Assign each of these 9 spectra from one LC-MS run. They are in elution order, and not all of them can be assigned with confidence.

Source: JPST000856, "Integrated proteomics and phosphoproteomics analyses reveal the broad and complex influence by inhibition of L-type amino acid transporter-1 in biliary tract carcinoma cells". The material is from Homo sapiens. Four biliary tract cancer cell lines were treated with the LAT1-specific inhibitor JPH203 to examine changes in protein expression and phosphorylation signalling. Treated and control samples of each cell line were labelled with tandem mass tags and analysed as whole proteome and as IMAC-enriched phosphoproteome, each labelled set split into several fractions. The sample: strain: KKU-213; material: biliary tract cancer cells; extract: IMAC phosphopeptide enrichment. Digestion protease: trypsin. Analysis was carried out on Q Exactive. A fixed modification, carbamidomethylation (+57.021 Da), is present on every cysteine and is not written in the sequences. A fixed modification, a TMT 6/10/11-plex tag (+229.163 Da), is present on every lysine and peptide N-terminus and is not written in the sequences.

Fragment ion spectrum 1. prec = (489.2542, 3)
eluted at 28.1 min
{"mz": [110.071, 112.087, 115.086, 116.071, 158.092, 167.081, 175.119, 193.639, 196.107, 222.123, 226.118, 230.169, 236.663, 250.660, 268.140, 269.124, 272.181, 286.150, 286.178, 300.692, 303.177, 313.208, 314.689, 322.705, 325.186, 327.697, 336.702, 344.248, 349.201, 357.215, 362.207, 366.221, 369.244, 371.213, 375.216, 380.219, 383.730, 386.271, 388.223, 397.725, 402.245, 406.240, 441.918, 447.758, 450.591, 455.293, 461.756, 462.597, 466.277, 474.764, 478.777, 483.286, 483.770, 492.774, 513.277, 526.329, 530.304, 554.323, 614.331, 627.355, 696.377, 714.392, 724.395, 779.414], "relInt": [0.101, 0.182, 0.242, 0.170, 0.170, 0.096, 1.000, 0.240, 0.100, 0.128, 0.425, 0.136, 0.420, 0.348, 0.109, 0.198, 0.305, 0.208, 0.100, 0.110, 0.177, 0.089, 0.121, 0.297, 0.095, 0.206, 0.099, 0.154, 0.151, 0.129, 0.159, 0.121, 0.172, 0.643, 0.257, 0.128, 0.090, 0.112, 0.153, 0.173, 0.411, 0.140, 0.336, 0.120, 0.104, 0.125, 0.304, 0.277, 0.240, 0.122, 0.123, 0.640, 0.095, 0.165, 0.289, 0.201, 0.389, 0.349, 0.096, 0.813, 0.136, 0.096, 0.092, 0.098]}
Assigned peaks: y(1) = 175.119 | y(2) = 303.177 | y(3) = 402.245 | y(4) = 530.304 | y(5) = 627.355 | b(1) = 386.271 | b(1)^2 = 193.639 | b(2)^2 = 250.660 | b(3)^2 = 286.178 | b(4)^2 = 336.702 | y(1)-17 = 158.092 | y(2)-17 = 286.150 | y(4)-17 = 513.277 | y(6)-98 = 696.377 | b(2)-17 = 483.286 | b(3)-17 = 554.323 | b(4)-18^2 = 327.697 | b(5)-98^2 = 371.213 | b(7)-98^2 = 483.770 | internal PQ = 226.118 | internal PQV = 325.186 | immonium R-17 = 112.087 | whole tag = 230.169
Candidates:
#1 RNATS(+79.97)PQVQR 60%
#2 RNAT(+79.97)SPQVQR 40%
Same sequence; the site is what is uncertain.
Protein: Serine/threonine-protein kinase 3 (STK3, Q13188)

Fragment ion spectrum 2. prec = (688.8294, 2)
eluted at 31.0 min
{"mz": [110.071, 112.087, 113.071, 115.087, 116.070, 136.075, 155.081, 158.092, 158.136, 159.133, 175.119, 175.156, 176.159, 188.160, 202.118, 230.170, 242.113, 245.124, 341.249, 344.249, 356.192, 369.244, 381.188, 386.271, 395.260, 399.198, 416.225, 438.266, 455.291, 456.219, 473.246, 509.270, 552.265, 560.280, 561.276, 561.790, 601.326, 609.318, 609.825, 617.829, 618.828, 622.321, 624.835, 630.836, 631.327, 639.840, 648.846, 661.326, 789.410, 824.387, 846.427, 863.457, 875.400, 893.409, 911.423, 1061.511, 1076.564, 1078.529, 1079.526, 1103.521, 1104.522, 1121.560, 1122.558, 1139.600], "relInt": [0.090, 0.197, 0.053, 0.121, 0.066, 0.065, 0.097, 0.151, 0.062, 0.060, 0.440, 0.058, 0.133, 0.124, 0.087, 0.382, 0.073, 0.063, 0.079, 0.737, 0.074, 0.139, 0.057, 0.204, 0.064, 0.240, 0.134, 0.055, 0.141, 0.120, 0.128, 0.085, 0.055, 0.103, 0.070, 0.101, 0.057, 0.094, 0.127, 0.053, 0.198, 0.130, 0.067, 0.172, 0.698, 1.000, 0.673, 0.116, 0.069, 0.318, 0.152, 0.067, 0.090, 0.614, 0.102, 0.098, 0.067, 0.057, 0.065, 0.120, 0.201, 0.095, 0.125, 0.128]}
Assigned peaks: y(1) = 175.119 | y(4) = 416.225 | y(5) = 473.246 | y(6) = 560.280 | y(7) = 661.326 | y(8) = 824.387 | b(1) = 386.271 | y(1)-17 = 158.092 | y(2)-17 = 245.124 | y(4)-17 = 399.198 | y(5)-17 = 456.219 | y(9)-98 = 893.409 | b(2)-98 = 455.291 | b(6)-98 = 863.457 | b(8)-98^2 = 509.270 | parent-98^2 = 639.840 | internal SGP = 242.113 | immonium R-17 = 112.087 | immonium Y = 136.075 | whole tag = 230.170
Candidates:
#1 RS(+79.97)YTSGPGSR 99%
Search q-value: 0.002
Protein: Keratin, type II cytoskeletal 8 (KRT8, P05787)
Specificity: one end was not made by the enzyme

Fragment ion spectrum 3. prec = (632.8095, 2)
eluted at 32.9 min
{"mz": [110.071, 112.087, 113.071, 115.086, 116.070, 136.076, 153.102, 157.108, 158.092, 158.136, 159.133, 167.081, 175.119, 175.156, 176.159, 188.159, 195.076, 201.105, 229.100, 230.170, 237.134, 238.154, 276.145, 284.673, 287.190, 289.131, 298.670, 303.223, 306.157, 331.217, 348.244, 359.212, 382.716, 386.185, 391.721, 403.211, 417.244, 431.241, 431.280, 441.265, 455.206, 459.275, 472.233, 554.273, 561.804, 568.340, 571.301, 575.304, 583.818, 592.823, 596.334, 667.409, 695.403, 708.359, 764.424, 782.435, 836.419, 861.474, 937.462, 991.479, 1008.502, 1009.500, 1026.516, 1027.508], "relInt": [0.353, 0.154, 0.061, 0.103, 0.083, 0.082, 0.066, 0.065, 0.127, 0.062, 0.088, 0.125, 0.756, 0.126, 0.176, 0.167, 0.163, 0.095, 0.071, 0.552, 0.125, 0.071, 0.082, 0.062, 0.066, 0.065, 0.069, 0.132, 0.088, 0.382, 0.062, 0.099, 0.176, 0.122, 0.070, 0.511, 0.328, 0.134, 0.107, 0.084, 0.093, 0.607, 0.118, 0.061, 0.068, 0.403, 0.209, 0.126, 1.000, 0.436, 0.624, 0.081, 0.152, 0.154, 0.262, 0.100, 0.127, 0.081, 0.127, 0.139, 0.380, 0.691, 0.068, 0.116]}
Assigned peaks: y(1) = 175.119 | y(2) = 306.157 | y(3) = 403.211 | b(1) = 331.217 | b(2) = 459.275 | b(3) = 596.334 | b(4) = 695.403 | y(1)-18 = 157.108 | y(1)-17 = 158.092 | y(2)-17 = 289.131 | y(3)-17 = 386.185 | y(4)-98 = 472.233 | y(5)-98 = 571.301 | y(6)-98 = 708.359 | y(7)-98 = 836.419 | b(2)-18 = 441.265 | b(5)-98 = 764.424 | b(5)-98^2 = 382.716 | b(6)-98 = 861.474 | b(6)-98^2 = 431.241 | a(1) = 303.223 | a(2) = 431.280 | a(3) = 568.340 | a(4) = 667.409 | parent-98^2 = 583.818 | internal PM-28 = 201.105 | internal PM = 229.100 | internal HV = 237.134 | immonium H = 110.071 | immonium R-17 = 112.087 | whole tag = 230.170
Candidates:
#1 TQHVS(+79.97)PMR 99%
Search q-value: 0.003
Protein: Elongation factor 1-delta (EEF1D, P29692)
Specificity: one end was not made by the enzyme

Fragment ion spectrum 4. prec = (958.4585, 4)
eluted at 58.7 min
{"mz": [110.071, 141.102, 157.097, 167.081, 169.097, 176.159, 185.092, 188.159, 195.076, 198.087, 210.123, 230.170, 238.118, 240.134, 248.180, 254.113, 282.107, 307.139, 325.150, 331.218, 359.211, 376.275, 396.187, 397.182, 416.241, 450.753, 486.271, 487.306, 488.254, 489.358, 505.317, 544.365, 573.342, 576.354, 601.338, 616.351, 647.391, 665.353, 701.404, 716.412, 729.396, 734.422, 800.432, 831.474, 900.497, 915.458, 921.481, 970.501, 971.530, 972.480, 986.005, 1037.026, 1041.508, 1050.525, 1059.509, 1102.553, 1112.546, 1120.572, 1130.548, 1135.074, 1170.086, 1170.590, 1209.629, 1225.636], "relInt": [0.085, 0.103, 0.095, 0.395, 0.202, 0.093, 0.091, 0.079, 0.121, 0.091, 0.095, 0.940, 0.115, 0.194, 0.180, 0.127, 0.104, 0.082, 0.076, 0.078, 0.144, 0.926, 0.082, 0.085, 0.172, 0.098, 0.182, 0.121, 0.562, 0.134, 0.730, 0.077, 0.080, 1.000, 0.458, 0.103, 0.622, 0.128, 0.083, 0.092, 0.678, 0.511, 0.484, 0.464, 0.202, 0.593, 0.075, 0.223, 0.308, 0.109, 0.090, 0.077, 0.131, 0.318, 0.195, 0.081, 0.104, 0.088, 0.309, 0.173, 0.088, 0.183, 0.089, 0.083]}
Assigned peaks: y(1) = 376.275 | y(2) = 505.317 | y(3) = 576.354 | y(4) = 647.391 | y(5) = 734.422 | y(6) = 831.474 | y(6)^2 = 416.241 | b(1) = 359.211 | b(2) = 488.254 | b(3) = 601.338 | b(4) = 729.396 | b(5) = 800.432 | b(6) = 915.458 | b(7) = 972.480 | b(8) = 1059.509 | b(9) = 1130.548 | b(14)^2 = 921.481 | b(15)^2 = 986.005 | b(16)^2 = 1050.525 | b(19)^2 = 1170.086 | y(2)-18 = 487.306 | y(5)-18 = 716.412 | y(7)-98 = 900.497 | y(7)-98^2 = 450.753 | y(8)-98 = 971.530 | y(8)-98^2 = 486.271 | b(8)-18 = 1041.508 | b(9)-18 = 1112.546 | a(1) = 331.218 | a(3) = 573.342 | a(4) = 701.404 | a(9) = 1102.553 | internal AP-28 = 141.102 | internal PS-28 = 157.097 | internal PS-18 = 167.081 | internal AP = 169.097 | internal PS = 185.092 | internal APA = 240.134 | internal KEE = 616.351 | whole tag = 230.170 | b(19)^2 M+1 = 1170.590
Candidates:
#1 EELQAN(+0.98)GSAPAADKEEPAAAGS(+79.97)GAAS(+79.97)PSAAEK 90%
Protein: Myristoylated alanine-rich C-kinase substrate (MARCKS, P29966)

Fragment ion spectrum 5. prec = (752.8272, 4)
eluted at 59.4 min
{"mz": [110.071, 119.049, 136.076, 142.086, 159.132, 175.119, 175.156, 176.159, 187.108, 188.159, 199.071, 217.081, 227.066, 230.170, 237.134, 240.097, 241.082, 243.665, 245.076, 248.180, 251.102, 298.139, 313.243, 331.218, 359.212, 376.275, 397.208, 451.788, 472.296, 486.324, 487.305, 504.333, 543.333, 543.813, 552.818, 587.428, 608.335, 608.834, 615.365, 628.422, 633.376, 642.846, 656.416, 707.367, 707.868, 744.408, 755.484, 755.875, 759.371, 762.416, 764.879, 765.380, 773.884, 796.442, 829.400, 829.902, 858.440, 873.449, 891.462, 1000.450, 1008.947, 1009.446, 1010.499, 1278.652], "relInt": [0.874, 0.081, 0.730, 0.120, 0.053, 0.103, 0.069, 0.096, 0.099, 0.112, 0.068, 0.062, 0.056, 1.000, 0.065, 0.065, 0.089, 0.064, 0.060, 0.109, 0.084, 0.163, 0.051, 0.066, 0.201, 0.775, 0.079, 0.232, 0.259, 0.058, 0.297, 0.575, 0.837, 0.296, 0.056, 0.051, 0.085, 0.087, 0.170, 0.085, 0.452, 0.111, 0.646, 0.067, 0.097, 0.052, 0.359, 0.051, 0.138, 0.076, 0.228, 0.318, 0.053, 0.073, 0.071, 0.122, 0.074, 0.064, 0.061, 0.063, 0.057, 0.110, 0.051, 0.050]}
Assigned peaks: y(1) = 376.275 | y(2) = 504.333 | b(1) = 587.428 | b(4)^2 = 451.788 | y(2)-18 = 486.324 | y(2)-17 = 487.305 | y(3)-17 = 615.365 | b(6)-98^2 = 543.813 | b(7)-98^2 = 608.335 | b(10)-98^2 = 773.884 | immonium Y = 136.076 | whole tag = 230.170 | b(7)-98^2 M+1 = 608.834
Candidates:
#1 KSLDS(+79.97)DESEDEEDDY(+79.97)QQK as its M+1 isotope 70%
#2 KSLDSDES(+79.97)EDEEDDY(+79.97)Q(+0.98)QK 10%
#3 anything else 20%
Protein: 28 kDa heat- and acid-stable phosphoprotein (PDAP1, Q13442)

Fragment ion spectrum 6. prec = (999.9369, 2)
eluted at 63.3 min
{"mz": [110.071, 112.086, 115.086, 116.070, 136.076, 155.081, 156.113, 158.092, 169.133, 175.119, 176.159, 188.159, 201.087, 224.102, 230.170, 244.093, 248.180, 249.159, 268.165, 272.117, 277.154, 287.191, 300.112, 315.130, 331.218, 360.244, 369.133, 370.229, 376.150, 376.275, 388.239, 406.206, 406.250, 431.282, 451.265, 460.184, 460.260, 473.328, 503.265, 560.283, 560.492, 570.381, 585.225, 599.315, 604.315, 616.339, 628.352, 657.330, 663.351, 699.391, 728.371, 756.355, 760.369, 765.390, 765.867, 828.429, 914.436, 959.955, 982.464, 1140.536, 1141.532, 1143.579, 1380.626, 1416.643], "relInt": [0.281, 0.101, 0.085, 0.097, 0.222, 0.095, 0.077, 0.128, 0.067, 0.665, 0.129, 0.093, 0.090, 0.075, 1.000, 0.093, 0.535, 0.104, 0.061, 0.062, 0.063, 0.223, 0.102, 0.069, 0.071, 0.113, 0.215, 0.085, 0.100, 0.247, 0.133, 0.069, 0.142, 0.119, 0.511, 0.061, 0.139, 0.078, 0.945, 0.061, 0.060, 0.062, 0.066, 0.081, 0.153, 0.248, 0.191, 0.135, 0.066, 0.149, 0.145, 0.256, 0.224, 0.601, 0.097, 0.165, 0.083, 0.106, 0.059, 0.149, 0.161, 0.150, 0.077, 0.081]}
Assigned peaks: y(1) = 175.119 | b(1) = 287.191 | b(2) = 388.239 | b(3) = 503.265 | y(1)-17 = 158.092 | b(2)-18 = 370.229 | a(2) = 360.244 | immonium R-17 = 112.086 | immonium Y = 136.076 | whole tag = 230.170
Candidates:
#1 GTDIMY(+79.97)TGTLDCWR as its M+1 isotope 35%
#2 GTDIMYT(+79.97)GTLDCWR as its M+1 isotope 20%
#3 GTDIMYTGT(+79.97)LDCWR as its M+1 isotope 5%
#4 anything else 40%
Same sequence; the site is what is uncertain.

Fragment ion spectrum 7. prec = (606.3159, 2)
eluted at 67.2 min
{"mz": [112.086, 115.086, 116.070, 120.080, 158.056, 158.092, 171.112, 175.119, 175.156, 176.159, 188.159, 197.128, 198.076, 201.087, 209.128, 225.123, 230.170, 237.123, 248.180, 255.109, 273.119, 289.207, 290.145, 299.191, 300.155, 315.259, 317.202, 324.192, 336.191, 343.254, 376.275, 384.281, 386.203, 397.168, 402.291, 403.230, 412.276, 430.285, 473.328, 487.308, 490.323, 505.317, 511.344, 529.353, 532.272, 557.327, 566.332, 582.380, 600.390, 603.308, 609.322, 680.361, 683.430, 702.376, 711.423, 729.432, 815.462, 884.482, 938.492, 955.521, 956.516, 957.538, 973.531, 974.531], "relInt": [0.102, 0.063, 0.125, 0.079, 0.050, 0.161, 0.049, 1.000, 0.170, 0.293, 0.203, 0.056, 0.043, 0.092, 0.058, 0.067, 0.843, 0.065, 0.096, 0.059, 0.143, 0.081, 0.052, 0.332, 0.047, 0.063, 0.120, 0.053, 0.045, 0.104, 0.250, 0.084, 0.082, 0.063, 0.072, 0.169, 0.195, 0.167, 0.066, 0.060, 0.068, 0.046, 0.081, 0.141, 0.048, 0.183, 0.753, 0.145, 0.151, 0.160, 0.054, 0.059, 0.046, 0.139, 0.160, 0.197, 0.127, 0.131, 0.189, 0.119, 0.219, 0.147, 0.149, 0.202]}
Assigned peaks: y(1) = 175.119 | y(2) = 290.145 | y(3) = 403.230 | y(4) = 532.272 | y(5) = 603.308 | y(6) = 702.376 | y(7) = 815.462 | b(1) = 397.168 | b(3) = 609.322 | b(4) = 680.361 | y(1)-17 = 158.092 | y(2)-17 = 273.119 | y(3)-17 = 386.203 | b(2)-98 = 412.276 | b(3)-98 = 511.344 | b(4)-98 = 582.380 | b(5)-98 = 711.423 | parent-98^2 = 557.327 | internal VAE = 300.155 | immonium R-17 = 112.086 | whole tag = 230.170
Candidates:
#1 S(+79.97)IVAELDR 99%
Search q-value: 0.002
Protein: Coatomer subunit epsilon (COPE, O14579)
Specificity: one end was not made by the enzyme

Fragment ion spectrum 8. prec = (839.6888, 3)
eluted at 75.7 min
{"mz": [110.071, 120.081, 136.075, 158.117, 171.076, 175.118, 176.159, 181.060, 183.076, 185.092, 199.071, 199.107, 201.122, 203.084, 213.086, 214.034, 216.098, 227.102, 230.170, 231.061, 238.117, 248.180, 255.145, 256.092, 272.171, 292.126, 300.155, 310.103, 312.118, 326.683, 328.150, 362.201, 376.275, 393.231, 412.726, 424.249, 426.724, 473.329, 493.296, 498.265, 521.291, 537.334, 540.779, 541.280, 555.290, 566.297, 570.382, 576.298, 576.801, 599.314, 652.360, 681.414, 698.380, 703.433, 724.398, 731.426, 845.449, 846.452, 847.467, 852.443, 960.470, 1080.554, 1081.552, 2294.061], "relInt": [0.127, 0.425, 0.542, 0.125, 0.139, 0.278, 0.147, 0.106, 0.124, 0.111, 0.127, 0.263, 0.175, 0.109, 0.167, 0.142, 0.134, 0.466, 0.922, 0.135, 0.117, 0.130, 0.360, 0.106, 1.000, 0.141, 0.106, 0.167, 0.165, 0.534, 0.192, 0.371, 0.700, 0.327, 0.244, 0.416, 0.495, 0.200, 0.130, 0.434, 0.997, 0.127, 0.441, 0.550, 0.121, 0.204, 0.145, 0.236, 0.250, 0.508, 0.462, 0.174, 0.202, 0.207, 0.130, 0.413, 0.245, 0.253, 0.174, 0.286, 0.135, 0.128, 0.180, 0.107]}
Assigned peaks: b(2) = 424.249 | b(3) = 537.334 | b(4) = 652.360 | b(4)^2 = 326.683 | b(5)^2 = 362.201 | b(6) = 852.443 | b(6)^2 = 426.724 | b(8) = 1080.554 | b(8)^2 = 540.779 | b(9)^2 = 576.298 | y(2)-17 = 231.061 | internal LDA = 300.155 | internal PET = 328.150 | immonium H = 110.071 | immonium Y = 136.075 | whole tag = 230.170 | b(8)^2 M+1 = 541.280 | b(9)^2 M+1 = 576.801 | b(8) M+1 = 1081.552
Candidates:
#1 GHLDAELDAY(+79.97)MAQTDPETND as its M+2 isotope 65%
#2 GHLDAELDAYMAQT(+79.97)DPETND as its M+2 isotope 10%
#3 GHLDAELDAY(+79.97)MAQTDPETN(+0.98)D as its M+1 isotope 10%
#4 anything else 15%

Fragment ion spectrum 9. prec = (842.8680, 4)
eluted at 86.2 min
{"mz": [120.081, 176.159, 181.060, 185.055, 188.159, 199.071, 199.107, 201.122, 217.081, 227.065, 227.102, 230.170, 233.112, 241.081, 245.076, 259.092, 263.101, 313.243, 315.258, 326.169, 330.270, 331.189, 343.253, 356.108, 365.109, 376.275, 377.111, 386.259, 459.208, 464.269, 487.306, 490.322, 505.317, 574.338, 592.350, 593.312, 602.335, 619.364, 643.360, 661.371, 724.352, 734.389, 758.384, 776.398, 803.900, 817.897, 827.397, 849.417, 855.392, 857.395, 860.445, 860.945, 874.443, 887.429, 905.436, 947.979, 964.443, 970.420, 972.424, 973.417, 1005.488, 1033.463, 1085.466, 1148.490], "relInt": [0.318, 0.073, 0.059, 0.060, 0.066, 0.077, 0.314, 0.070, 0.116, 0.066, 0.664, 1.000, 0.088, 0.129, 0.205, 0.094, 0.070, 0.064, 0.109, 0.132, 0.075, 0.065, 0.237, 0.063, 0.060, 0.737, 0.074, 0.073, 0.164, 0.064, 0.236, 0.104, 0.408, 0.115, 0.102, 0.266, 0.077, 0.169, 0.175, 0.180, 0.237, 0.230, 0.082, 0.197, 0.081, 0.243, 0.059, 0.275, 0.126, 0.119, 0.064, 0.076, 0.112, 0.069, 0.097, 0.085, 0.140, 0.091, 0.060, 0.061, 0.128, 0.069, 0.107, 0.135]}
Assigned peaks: y(1) = 376.275 | y(2) = 505.317 | y(3) = 592.350 | b(1) = 343.253 | b(2) = 490.322 | b(3) = 619.364 | b(4) = 734.389 | b(5) = 849.417 | b(6) = 964.443 | y(2)-18 = 487.306 | y(3)-18 = 574.338 | y(4)-98 = 661.371 | y(4)-98^2 = 331.189 | y(5)-98 = 776.398 | y(6)-98 = 905.436 | b(7)-98 = 1033.463 | b(10)-18^2 = 857.395 | a(1) = 315.258 | immonium F = 120.081 | whole tag = 230.170
Candidates:
#1 LFEDDDS(+79.97)NEKLFDEEEDS(+79.97)SEK as its M+1 isotope 50%
#2 LFEDDDS(+79.97)NEKLFDEEEDSS(+79.97)EK as its M+1 isotope 45%
Same sequence; the site is what is uncertain.
Protein: 17S U2 SnRNP complex component HTATSF1 (HTATSF1, O43719)